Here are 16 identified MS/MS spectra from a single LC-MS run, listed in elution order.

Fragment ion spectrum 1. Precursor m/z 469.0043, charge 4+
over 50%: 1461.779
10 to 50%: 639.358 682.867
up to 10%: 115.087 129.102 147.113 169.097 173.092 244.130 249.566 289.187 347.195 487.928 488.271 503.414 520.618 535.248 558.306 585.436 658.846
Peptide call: TAAAPPSTSAPRPIHAAEK
Est. probability: 90%
Modified residues: none
Chemical formula: C81H133N25O26
Theoretical neutral mass: 1871.9854 Da
Error: +1.5 ppm
Bonds covered: 7 of 18
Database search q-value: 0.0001
Protein: Translation initiation factor eIF2B subunit delta (CHLRE_12g558650v5, A0A2K3D5N4)
Residues: 93-111
Measured neutral mass: 1871.988 Da
Fragment ions: 129.102 y1-H2O, 147.113 y1, 169.097 internal AP, 173.092 b2, 244.130 b3, 347.195 y3, 487.928 y14+++, 639.358 y12++, 682.867 y13++, 1461.779 y14

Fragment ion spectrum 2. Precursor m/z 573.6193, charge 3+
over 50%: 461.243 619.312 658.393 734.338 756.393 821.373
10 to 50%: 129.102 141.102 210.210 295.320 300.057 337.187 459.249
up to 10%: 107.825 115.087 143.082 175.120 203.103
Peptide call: LRSEAQAAASDASGASAR
Est. probability: 90%
Modified residues: none
Chemical formula: C67H115N25O28
Theoretical neutral mass: 1717.8343 Da
Error: +1.0 ppm
Bonds covered: 6 of 17
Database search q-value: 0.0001
Protein: Kinesin motor domain-containing protein (CHLRE_07g326050v5, A0A2K3DJH8)
Residues: 1642-1659
Measured neutral mass: 1717.836 Da
Fragment ions: 115.087 internal AA-CO, 143.082 internal AA, 175.120 y1, 461.243 y5, 619.312 y7, 734.338 y8, 756.393 b7, 821.373 y9

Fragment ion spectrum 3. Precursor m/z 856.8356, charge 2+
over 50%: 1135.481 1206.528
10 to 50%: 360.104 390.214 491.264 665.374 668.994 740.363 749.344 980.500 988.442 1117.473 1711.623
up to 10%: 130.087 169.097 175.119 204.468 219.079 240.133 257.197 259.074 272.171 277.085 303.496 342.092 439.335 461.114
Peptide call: DDEM(ox)AEEQEETGWK
Est. probability: 90%
Modified residues: oxidation on M4
Chemical formula: C69H101N17O32S
Theoretical neutral mass: 1711.6519 Da
Error: +2.8 ppm
Bonds covered: 6 of 13
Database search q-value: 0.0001
Protein: Transmembrane 9 superfamily member (CHLRE_16g675958v5, A0A2K3CTZ8)
Residues: 226-239
Measured neutral mass: 1711.657 Da
Fragment ions: 130.087 y1-NH3, 219.079 internal M(ox)A, 259.074 internal EM(ox)-H2O, 277.085 internal EM(ox), 342.092 b3-H2O, 360.104 b3, 390.214 y3, 491.264 y4, 749.344 y6, 988.442 y8-H2O, 1117.473 y9-H2O, 1135.481 y9, 1206.528 y10

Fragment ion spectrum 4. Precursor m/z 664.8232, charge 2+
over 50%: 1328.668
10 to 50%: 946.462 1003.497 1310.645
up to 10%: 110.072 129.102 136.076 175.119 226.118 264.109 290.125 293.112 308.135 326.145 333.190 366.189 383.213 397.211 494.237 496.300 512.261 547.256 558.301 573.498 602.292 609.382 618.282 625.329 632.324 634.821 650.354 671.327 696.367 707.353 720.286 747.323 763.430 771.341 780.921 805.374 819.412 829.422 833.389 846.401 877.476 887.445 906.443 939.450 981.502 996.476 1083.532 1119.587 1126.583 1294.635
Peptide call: STHPSFGGPQWK
Est. probability: 90%
Modified residues: none
Chemical formula: C61H85N17O17
Theoretical neutral mass: 1327.6309 Da
Error: +0.7 ppm
Bonds covered: 5 of 11
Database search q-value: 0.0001
Protein: Uncharacterized protein (CHLRE_09g417200v5, A8J538)
Residues: 368-379
Measured neutral mass: 1327.632 Da
Fragment ions: 110.072 imm H, 129.102 y1-H2O, 308.135 b3-H2O, 326.145 b3, 333.190 y2, 558.301 y4, 771.341 b8, 819.412 y7, 906.443 y8, 1003.497 y9

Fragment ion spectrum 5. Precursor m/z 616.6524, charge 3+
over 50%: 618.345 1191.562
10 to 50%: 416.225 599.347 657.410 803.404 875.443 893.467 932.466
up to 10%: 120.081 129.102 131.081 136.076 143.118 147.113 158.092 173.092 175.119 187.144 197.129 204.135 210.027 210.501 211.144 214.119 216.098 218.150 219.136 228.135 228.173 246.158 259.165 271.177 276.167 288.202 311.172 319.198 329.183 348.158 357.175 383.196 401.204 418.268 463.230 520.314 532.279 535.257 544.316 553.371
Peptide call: VSDRTPFIC(cam)DLKPSGR
Est. probability: 90%
Modified residues: carbamidomethylation on C9
Chemical formula: C79H130N24O25S
Theoretical neutral mass: 1846.9360 Da
Error: -0.3 ppm
Bonds covered: 6 of 15
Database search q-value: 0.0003
Protein: dihydroxy-acid dehydratase (CHLRE_03g206600v5, A8IX80)
Residues: 343-358
Measured neutral mass: 1846.935 Da
Fragment ions: 120.081 imm F, 158.092 y1-NH3, 175.119 y1, 416.225 y4, 544.316 y5, 657.410 y6, 803.404 b7, 932.466 y8, 1191.562 b10

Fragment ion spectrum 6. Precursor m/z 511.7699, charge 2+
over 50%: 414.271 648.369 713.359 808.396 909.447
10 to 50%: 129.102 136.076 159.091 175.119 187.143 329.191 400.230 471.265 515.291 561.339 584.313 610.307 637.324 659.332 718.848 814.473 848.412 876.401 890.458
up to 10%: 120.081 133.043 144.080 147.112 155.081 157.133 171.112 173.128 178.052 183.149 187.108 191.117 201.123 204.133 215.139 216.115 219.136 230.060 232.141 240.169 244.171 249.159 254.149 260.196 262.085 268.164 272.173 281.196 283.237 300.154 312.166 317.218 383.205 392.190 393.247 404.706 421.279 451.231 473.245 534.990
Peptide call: LTC(cam)SFPGIK
Est. probability: 99%
Modified residues: carbamidomethylation on C3
Chemical formula: C46H75N11O13S
Theoretical neutral mass: 1021.5267 Da
Error: -1.4 ppm
Bonds covered: 8 of 8
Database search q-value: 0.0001
Protein: Phosphoribulokinase, chloroplastic (PRKA, P19824)
Residues: 278-286
Measured neutral mass: 1021.525 Da
Fragment ions: 120.081 imm F, 129.102 y1-H2O, 133.043 imm C(cam), 147.112 y1, 155.081 internal PG, 171.112 internal GI, 187.143 a2, 215.139 b2, 260.196 y2, 262.085 internal TC(cam), 268.164 internal PGI, 317.218 y3, 404.706 y7++, 414.271 y4, 561.339 y5, 648.369 y6, 808.396 y7, 909.447 y8
Likely interfering peptide: AAGRLDEYWAAPGR (3+, m/z 511.59): 175.119 y1, 232.141 y2, 329.191 y3, 400.230 y4, 471.265 y5, 584.313 b6, 713.359 b7

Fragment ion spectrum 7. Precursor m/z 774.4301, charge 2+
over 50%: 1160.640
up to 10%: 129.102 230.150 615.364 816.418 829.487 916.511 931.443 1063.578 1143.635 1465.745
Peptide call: GTTKPFSTLQAAVAR
Est. probability: 90%
Modified residues: none
Chemical formula: C68H114N20O21
Theoretical neutral mass: 1546.8467 Da
Error: -0.7 ppm
Bonds covered: 5 of 14
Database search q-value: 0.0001
Protein: Dihydrolipoamide acetyltransferase component of pyruvate dehydrogenase complex (CHLRE_03g158900v5, A0A2K3DW88)
Residues: 271-285
Measured neutral mass: 1546.846 Da
Fragment ions: 230.150 internal TK, 615.364 y6, 829.487 y8, 916.511 y9, 1063.578 y10, 1143.635 y11-NH3, 1160.640 y11

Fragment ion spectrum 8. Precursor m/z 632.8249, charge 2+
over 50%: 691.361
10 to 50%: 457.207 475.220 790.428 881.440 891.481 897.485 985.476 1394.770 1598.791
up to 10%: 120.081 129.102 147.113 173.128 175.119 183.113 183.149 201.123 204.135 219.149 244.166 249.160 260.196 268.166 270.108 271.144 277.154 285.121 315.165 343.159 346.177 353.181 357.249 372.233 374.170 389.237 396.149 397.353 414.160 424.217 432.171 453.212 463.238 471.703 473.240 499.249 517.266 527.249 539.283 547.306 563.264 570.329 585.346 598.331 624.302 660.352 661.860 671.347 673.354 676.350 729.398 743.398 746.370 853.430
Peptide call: (pyro)-QYVTVGSGTELK
Est. probability: 99%
Modified residues: cyclisation to pyroglutamate on the N-terminus
Chemical formula: C56H89N13O20
Theoretical neutral mass: 1263.6347 Da
Error: +0.4 ppm
Bonds covered: 7 of 11
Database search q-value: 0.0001
Protein: Uncharacterized protein (CHLRE_09g416800v5, A8J525)
Residues: 52-63
Measured neutral mass: 1263.635 Da
Fragment ions: 129.102 y1-H2O, 147.113 y1, 173.128 internal VT-CO, 183.113 internal VT-H2O, 201.123 internal VT, 260.196 y2, 346.177 a3, 374.170 b3, 389.237 y3, 457.207 b4-H2O, 475.220 b4, 547.306 y5, 673.354 y7-H2O, 691.361 y7, 790.428 y8, 891.481 y9

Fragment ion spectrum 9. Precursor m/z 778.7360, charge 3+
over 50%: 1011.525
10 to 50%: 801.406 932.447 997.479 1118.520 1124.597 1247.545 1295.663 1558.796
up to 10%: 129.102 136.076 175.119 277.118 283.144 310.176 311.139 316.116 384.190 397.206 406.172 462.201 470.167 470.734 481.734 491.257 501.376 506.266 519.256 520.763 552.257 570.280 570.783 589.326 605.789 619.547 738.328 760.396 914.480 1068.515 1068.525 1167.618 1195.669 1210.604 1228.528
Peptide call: ASTGRPGAGGGAGAAALPSNYIVYR
Est. probability: 90%
Modified residues: none
Chemical formula: C101H160N32O32
Theoretical neutral mass: 2333.1876 Da
Error: -0.6 ppm
Bonds covered: 8 of 24
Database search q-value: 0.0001
Protein: DNA-directed RNA polymerase subunit (CHLRE_12g529600v5, A0A2K3D4R2)
Residues: 687-711
Measured neutral mass: 2333.186 Da
Fragment ions: 136.076 imm Y, 175.119 y1, 462.201 internal PSNY, 470.734 b12++, 506.266 y8++, 570.280 b15++, 589.326 y10-H2O++, 914.480 y7, 997.479 b13, 1011.525 y8, 1068.515 b14, 1124.597 y9, 1210.604 b16

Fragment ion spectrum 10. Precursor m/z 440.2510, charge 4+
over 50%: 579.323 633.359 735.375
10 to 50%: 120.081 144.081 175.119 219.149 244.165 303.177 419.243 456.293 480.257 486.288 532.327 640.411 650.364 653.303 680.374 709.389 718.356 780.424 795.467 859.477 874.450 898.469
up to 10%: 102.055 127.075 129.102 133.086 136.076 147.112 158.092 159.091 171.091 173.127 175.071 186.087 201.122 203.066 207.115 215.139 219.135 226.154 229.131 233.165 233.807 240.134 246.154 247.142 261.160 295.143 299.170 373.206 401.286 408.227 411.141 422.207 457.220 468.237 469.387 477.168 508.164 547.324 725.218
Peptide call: NAIFKYHVLAANLGAR
Est. probability: 90%
Modified residues: none
Chemical formula: C81H128N24O20
Theoretical neutral mass: 1756.9737 Da
Error: +0.7 ppm
Bonds covered: 7 of 15
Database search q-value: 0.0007
Measured neutral mass: 1756.975 Da
Fragment ions: 120.081 imm F, 136.076 imm Y, 158.092 a2, 175.119 y1, 186.087 b2, 229.131 y2-NH3, 246.154 y2, 299.170 b3, 303.177 y3, 579.323 b10++, 874.450 b7

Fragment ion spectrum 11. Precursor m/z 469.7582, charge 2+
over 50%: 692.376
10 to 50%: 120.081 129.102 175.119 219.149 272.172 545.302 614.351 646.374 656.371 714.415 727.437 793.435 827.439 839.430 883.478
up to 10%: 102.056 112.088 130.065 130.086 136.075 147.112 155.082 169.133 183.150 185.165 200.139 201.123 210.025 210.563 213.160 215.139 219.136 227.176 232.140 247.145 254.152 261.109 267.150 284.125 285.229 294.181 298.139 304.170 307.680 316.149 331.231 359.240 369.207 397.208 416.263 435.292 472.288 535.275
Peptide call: VFFEQLR
Est. probability: 85%
Other contenders: FVEFLQR, probability 10%
The fragments do not clearly separate these candidates.
Modified residues: none
Chemical formula: C45H67N11O11
Theoretical neutral mass: 937.5022 Da
Error: -0.3 ppm
Bonds covered: 5 of 6
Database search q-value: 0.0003
Protein: Conserved oligomeric Golgi complex subunit 6 (CHLRE_13g587750v5, A0A2K3D0V0)
Residues: 405-411
Measured neutral mass: 937.502 Da
Fragment ions (first sequence): 102.056 imm E, 112.088 imm R-NH3, 120.081 imm F, 175.119 y1, 219.149 a2, 247.145 b2, 416.263 y3, 545.302 y4, 692.376 y5, 839.430 y6

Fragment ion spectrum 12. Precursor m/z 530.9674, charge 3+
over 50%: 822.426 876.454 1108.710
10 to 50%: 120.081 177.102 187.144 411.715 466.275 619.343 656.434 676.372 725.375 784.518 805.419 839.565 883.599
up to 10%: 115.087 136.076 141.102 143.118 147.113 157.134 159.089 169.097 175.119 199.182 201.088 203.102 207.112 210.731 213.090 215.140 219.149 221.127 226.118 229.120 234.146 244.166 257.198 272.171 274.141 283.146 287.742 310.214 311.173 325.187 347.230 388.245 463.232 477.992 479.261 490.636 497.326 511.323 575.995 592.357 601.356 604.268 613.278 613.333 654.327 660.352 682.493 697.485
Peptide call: GFYDPQVKPIVLSK
Est. probability: 99%
Modified residues: none
Chemical formula: C76H119N17O20
Theoretical neutral mass: 1589.8817 Da
Error: -0.9 ppm
Bonds covered: 6 of 13
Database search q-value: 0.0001
Protein: Phosphofructokinase domain-containing protein (CHLRE_12g553250v5, A8IYM0)
Residues: 199-212
Measured neutral mass: 1589.880 Da
Fragment ions: 120.081 imm F, 136.076 imm Y, 147.113 y1, 177.102 a2, 215.140 y4-NH3++, 234.146 y2, 310.214 internal PIV, 325.187 internal PQV, 347.230 y3, 497.326 y9-H2O++, 656.434 y6, 883.599 y8, 1108.710 y10

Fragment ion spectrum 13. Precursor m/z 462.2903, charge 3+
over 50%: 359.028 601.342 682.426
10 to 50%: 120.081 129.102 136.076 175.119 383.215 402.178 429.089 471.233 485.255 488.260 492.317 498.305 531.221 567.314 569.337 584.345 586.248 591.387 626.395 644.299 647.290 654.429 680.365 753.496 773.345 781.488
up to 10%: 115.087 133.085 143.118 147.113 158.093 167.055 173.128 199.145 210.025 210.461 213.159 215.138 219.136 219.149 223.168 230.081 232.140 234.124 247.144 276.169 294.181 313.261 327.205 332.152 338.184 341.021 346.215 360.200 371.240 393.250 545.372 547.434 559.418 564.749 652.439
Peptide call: IVKENPIVVFVK
Est. probability: 90%
Modified residues: none
Chemical formula: C67H113N15O16
Theoretical neutral mass: 1383.8490 Da
Error: +0.1 ppm
Bonds covered: 6 of 11
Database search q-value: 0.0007
Protein: Uncharacterized protein (CHLRE_01g047800v5, A8HN52)
Residues: 180-191
Measured neutral mass: 1383.849 Da
Fragment ions: 120.081 imm F, 129.102 y1-H2O, 147.113 y1, 213.159 b2, 313.261 a3, 393.250 y3, 492.317 y4, 567.314 b5-NH3, 584.345 b5, 591.387 y5
Likely interfering peptide: LRLDALVIQQGR (3+, m/z 461.28): 175.119 y1, 232.140 y2, 360.200 y3, 488.260 y4, 498.305 b4, 569.337 b5, 601.342 y5, 682.426 b6, 781.488 b7

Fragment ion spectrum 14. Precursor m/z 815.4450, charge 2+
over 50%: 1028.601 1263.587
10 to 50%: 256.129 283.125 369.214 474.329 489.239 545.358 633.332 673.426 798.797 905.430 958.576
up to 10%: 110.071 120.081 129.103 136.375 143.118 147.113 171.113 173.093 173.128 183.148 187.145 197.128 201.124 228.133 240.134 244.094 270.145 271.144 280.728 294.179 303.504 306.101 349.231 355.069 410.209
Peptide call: SLSANEANAVQATLLK
Est. probability: 90%
Modified residues: none
Chemical formula: C69H120N20O25
Theoretical neutral mass: 1628.8733 Da
Error: +1.3 ppm
Bonds covered: 6 of 15
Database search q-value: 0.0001
Protein: Protein kinase domain-containing protein (CHLRE_06g310100v5, A0A2K3DRM4)
Residues: 89-104
Measured neutral mass: 1628.875 Da
Fragment ions: 129.103 y1-H2O, 147.113 y1, 173.128 a2, 201.124 b2, 270.145 b3-H2O, 474.329 y4, 545.358 y5, 673.426 y6, 1028.601 y10

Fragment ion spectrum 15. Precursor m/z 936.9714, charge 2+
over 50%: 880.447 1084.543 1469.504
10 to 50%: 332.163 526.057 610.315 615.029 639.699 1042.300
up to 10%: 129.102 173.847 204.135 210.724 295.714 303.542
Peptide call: LAM(ox)IAC(cam)LGFAAQYAATGK
Est. probability: 90%
Modified residues: oxidation on M3 and carbamidomethylation on C6
Chemical formula: C83H133N21O24S2
Theoretical neutral mass: 1871.9274 Da
Error: +0.5 ppm
Bonds covered: 5 of 17
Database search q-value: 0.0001
Measured neutral mass: 1871.928 Da
Fragment ions: 129.102 y1-H2O, 204.135 y2, 332.163 b3, 610.315 y6, 880.447 y9, 1084.543 y11

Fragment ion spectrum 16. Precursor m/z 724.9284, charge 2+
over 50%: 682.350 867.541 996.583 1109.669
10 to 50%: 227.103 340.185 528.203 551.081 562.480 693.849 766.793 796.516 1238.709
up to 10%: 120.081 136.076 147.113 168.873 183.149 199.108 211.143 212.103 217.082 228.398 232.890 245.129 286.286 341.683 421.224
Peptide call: IPELEAALVALGPR
Est. probability: 90%
Modified residues: none
Chemical formula: C66H113N17O19
Theoretical neutral mass: 1447.8399 Da
Error: +1.6 ppm
Bonds covered: 4 of 13
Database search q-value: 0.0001
Protein: 3-hydroxyisobutyryl-CoA hydrolase (CHLRE_06g278215v5, A8J8Y6)
Residues: 211-224
Measured neutral mass: 1447.842 Da
Fragment ions: 183.149 a2, 199.108 internal PE-CO, 211.143 b2, 227.103 internal PE, 340.185 b3, 867.541 y9, 996.583 y10, 1109.669 y11, 1238.709 y12

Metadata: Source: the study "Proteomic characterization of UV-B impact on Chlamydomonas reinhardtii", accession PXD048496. In terms of species, the sample is from Chlamydomonas reinhardtii. Recorded for this sample: material: cells, membrane-enriched pellet; treatment: control (UV-B blocked); time: 16 h; medium: High Salt Medium. The protease here was trypsin. Recorded on Q Exactive HF.